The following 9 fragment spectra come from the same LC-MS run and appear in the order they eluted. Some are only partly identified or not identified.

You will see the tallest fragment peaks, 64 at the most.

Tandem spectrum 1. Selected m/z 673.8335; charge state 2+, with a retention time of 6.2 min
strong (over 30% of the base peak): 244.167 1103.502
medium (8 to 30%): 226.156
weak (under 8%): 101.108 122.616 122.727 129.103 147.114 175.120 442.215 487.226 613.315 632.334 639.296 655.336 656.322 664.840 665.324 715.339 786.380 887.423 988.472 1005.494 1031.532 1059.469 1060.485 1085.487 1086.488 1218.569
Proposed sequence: SGGERIDATTDPK
Match probability: 0.99
Elemental formula: C54H91N17O23
Error: +3.8 ppm
Share of listed intensity explained: 89%
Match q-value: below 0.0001
Stretches of unproven order: S1-R5, I6-D7
Explained peaks: 101.108 [K immonium]; 129.103 [y1-H2O]; 147.114 [y1]; 226.156 [y2-H2O]; 244.167 [y2]; 487.226 [b5]; 632.334 [y6]; 664.840 [precursor-H2O^2+]; 665.324 [precursor-NH3^2+]; 715.339 [b7]; 786.380 [b8]; 887.423 [b9]; 988.472 [b10]; 1085.487 [b11-H2O]; 1086.488 [b11-NH3]; 1103.502 [b11]

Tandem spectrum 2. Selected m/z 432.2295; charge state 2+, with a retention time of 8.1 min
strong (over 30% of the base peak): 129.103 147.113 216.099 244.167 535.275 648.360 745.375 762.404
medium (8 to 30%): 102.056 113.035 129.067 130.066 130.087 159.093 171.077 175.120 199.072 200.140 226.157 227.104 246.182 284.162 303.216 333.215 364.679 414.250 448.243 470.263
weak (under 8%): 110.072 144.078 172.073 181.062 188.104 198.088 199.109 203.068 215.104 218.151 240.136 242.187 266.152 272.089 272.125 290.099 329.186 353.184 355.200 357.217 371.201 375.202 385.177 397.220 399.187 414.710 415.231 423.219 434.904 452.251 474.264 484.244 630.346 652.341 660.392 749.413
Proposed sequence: TNLSDSVK
Match probability: 0.99
Elemental formula: C35H62N10O15
Error: +5.6 ppm
Share of listed intensity explained: 60%
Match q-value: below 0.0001
Stretches of unproven order: none
Explained peaks: 129.103 [y1-H2O]; 130.087 [y1-NH3]; 147.113 [y1]; 188.104 [a2]; 198.088 [b2-H2O]; 199.072 [b2-NH3]; 203.068 [SD internal]; 216.099 [b2]; 246.182 [y2]; 272.089 [SDS-H2O internal]; 290.099 [SDS internal]; 329.186 [b3]; 333.215 [y3]; 399.187 [b4-NH3]; 448.243 [y4]; 535.275 [y5]; 630.346 [y6-H2O]; 648.360 [y6]; 745.375 [y7-NH3]; 762.404 [y7]

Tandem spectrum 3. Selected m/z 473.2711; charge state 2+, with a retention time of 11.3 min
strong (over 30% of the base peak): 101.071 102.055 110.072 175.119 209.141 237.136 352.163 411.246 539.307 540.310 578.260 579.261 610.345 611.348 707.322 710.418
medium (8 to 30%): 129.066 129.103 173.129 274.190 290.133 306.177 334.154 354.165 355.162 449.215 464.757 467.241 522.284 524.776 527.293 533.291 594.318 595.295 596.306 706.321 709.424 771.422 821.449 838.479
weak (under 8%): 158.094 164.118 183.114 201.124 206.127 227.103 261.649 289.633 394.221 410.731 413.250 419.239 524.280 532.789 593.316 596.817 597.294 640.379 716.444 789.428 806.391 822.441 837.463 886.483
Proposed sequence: QIREMLR
Match probability: 0.35
Also possible: RLQELMR [0.20]; other [0.45]
The fragments do not clearly separate these candidates.
Explained peaks, taking the likeliest candidate: 101.071 [a1]; 102.055 [E immonium]; 158.094 [y1-NH3]; 175.119 [y1]; 419.239 [y3]; 464.757 [precursor-NH3^2+]; 527.293 [b4]; 771.422 [b6]
Likely interfering peptide: HVDPEQVAQHVR (3+), giving 237.136 [b2]; 274.190 [y2]; 352.163 [b3]; 411.246 [y3]; 449.215 [b4]; 539.307 [y4]; 578.260 [b5]; 610.345 [y5]

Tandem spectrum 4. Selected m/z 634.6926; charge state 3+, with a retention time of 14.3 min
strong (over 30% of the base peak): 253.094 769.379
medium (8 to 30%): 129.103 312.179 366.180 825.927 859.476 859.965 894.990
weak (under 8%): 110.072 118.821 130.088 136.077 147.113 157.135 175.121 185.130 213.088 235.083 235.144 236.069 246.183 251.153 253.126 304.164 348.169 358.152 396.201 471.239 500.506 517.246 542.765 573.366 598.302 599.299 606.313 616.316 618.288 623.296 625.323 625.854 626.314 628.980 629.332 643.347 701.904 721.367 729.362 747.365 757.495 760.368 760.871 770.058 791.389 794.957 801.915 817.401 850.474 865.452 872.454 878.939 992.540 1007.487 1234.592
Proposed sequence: IAESVSSDKDIAIAQKVK
Match probability: 0.90
Elemental formula: C82H144N22O29
Error: +4.7 ppm
Share of listed intensity explained: 17%
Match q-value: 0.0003
Stretches of unproven order: S4-V5, S6-I11, A12-I13, A14-K16
Explained peaks: 129.103 [y1-H2O]; 130.088 [y1-NH3]; 147.113 [y1]; 157.135 [a2]; 185.130 [b2]; 246.183 [y2]; 573.366 [y5]; 701.904 [y13^2+]; 757.495 [y7]; 794.957 [y15^2+]; 850.474 [y16-H2O^2+]; 859.476 [y16^2+]; 894.990 [y17^2+]

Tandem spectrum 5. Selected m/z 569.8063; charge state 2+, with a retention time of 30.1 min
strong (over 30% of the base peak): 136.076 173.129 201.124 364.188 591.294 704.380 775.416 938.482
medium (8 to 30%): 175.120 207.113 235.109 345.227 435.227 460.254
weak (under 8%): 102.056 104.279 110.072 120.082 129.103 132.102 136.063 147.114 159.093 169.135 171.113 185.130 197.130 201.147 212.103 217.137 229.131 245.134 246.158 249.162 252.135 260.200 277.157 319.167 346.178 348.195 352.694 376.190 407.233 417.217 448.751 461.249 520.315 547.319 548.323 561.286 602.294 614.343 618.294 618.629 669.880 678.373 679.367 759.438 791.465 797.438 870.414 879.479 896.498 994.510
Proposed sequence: SLYAIMDVAR
Match probability: 0.99
Elemental formula: C50H83N13O15S
Error: +11.2 ppm
Share of listed intensity explained: 88%
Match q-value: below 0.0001
Stretches of unproven order: S1-L2
Explained peaks: 136.076 [Y immonium]; 171.113 [VA internal]; 173.129 [a2]; 175.120 [y1]; 185.130 [AI internal]; 201.124 [b2]; 207.113 [YA-CO internal]; 217.137 [IM-CO internal]; 229.131 [y2-NH3]; 235.109 [YA internal]; 245.134 [IM internal]; 246.158 [y2]; 249.162 [LY-CO internal]; 277.157 [LY internal]; 345.227 [y3]; 346.178 [b3-H2O]; 348.195 [LYA internal]; 352.694 [y6^2+]; 364.188 [b3]; 407.233 [a4]; 417.217 [b4-H2O]; 435.227 [b4]; 460.254 [y4]; 561.286 [precursor-NH3^2+]; 591.294 [y5]; 704.380 [y6]; 775.416 [y7]; 938.482 [y8]

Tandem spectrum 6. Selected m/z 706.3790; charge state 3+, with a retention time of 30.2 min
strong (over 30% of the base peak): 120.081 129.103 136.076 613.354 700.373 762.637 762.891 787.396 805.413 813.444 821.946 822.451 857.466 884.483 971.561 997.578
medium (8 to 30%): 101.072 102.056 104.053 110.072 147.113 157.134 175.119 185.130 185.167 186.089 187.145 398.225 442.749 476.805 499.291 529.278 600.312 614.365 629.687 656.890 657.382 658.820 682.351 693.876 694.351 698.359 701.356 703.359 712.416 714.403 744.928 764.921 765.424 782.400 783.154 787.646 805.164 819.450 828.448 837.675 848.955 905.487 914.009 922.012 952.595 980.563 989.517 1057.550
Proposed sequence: QM[+15.9949]FAQLKEQLGDVPLPMR
Match probability: 0.60
Also possible: other [0.40]
Explained peaks: 101.072 [a1]; 102.056 [E immonium]; 104.053 [M immonium]; 120.081 [F immonium]; 175.119 [y1]; 499.291 [QLKE internal]; 613.354 [y5]; 694.351 [b12-H2O^2+]; 700.373 [precursor-H2O^3+]; 712.416 [y6]; 848.955 [b15-H2O^2+]; 884.483 [y8]

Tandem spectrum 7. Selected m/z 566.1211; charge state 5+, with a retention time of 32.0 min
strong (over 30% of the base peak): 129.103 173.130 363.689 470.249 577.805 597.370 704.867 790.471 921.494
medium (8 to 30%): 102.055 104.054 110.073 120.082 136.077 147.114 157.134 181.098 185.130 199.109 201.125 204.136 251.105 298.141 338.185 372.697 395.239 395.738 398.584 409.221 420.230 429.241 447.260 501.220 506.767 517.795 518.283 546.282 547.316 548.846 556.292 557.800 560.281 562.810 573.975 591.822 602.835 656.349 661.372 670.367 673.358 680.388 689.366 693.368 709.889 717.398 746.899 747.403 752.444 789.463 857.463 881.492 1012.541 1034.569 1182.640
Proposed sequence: YVRLEPYIPTMNGVPPLKAQEIGLK
Match probability: 0.90
Elemental formula: C131H212N32O35S
Error: +6.3 ppm
Share of listed intensity explained: 24%
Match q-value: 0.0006
Stretches of unproven order: Y1-E5, P6-Y7, P9-V14, P16-L24
Explained peaks: 102.055 [E immonium]; 104.054 [M immonium]; 129.103 [y1-H2O]; 136.077 [Y immonium]; 147.114 [y1]; 398.584 [y11^3+]; 501.220 [PTMNG internal]; 517.795 [b8^2+]; 548.846 [y10^2+]; 557.800 [b9-NH3^2+]; 597.370 [y11^2+]; 661.372 [b5]; 673.358 [b11-H2O^2+]; 921.494 [b7]; 1034.569 [b8]
Likely interfering peptide: TVHAHPTLPEAVMEAAHGVLGK (4+), giving 201.125 [b2]; 204.136 [y2]; 338.185 [b3]; 409.221 [b4]; 546.282 [b5]; 752.444 [y8]; 881.492 [y9]; 1182.640 [y12]

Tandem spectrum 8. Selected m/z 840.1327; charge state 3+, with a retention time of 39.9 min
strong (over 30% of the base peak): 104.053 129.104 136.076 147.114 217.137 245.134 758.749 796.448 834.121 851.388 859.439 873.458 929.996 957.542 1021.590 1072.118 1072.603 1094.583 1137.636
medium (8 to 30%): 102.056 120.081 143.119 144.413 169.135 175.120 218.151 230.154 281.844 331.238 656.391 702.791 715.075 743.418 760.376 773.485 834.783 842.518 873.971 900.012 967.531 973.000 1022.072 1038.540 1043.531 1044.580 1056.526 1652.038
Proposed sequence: MLMTKDDLTRDQALLLLTDLAK
Match probability: 0.99
Elemental formula: C109H192N28O35S2
Error: +8.6 ppm
Share of listed intensity explained: 58%
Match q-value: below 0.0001
Stretches of unproven order: M1-L2, L8-A13, L17-D19
Explained peaks: 104.053 [M immonium]; 129.104 [y1-H2O]; 147.114 [y1]; 217.137 [a2]; 218.151 [y2]; 230.154 [TK internal]; 245.134 [b2]; 331.238 [y3]; 715.075 [y19^3+]; 760.376 [b13^2+]; 773.485 [y7]; 834.121 [precursor-H2O^3+]; 842.518 [y15^2+]; 873.458 [b15^2+]; 900.012 [y16^2+]; 929.996 [b16^2+]; 957.542 [y17^2+]; 1021.590 [y18^2+]; 1072.118 [y19^2+]; 1094.583 [b19^2+]; 1137.636 [y20^2+]

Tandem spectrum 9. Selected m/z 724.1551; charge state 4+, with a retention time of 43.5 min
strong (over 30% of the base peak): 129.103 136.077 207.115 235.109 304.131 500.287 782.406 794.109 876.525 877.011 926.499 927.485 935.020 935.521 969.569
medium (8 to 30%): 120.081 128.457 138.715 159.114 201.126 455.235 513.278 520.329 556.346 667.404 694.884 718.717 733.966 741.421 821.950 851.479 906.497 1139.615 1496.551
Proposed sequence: HIIGVFDSGVGGLTVMKEIQAQIPEVR
Match probability: 0.90
Elemental formula: C129H213N35O38S
Error: +13.2 ppm
Share of listed intensity explained: 34%
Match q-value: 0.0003
Stretches of unproven order: H1-V5, S8-V10, G12-A21, Q22-I23, P24-R27
Explained peaks: 120.081 [F immonium]; 500.287 [y4]; 513.278 [b10^2+]; 520.329 [b5]; 667.404 [b6]; 741.421 [y6]; 782.406 [b7]; 906.497 [y16^2+]; 926.499 [y17-NH3^2+]; 935.020 [y17^2+]; 935.521 [y17^2+ M+1]

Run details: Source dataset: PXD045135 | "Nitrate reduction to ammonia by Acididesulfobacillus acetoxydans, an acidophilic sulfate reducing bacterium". The sample was sourced from Acididesulfobacillus acetoxydans. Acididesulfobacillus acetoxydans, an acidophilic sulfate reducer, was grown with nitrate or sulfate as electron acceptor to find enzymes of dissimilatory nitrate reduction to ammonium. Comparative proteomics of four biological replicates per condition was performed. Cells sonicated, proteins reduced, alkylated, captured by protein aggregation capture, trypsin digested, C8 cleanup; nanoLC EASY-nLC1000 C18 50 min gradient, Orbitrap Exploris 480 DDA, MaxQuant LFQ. Sample conditions: strain: DSM 29876; material: cells; medium: anoxic basal medium with glycerol and yeast extract; time: mid-exponential phase; treatment: nitrate as electron acceptor (20 mM nitrate). Proteins were digested with trypsin. Fragmentation was carried out by HCD, with Orbitrap Exploris 480 as the instrument.